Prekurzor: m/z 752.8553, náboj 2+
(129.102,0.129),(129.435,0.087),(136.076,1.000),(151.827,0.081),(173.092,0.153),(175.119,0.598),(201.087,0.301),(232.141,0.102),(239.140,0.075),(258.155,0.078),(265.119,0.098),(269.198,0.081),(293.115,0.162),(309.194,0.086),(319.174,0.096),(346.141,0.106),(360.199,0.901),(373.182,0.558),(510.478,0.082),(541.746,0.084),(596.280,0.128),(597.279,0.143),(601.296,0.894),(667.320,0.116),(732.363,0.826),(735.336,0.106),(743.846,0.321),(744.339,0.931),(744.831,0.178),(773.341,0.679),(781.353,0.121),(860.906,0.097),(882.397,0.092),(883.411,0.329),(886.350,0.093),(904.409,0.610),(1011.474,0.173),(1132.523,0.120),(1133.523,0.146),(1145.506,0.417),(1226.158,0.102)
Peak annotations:
y1 +R	175.119
y3 +NA	360.199
y7	732.363
y9 +GD	904.409
y11 +LD	1132.523
b2 +RT	258.155
b3 +D	373.182
b5 +LD	601.296
b7 +GD	773.341
b11	1145.506
precursor-H2O^2+	743.846
precursor-NH3^2+	744.339
y11 iso1	1133.523
Likeliest peptide: RTDLDGDGVTDNAR (very likely)
PTMs: none | Error: +3.1 ppm | Matched intensity: 62%
Looks chimeric with: EAYEQTNANYSGR [z=2] - b2 201.087, y2 232.141, y3 319.174, y5 596.280, y6 667.320, y7 781.353

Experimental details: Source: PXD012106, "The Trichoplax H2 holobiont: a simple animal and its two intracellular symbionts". The material is from Trichoplax sp. H2. Experimental condition: material: whole animals. Protease used: trypsin. Fragmentation by HCD; spectra measured on Q Exactive.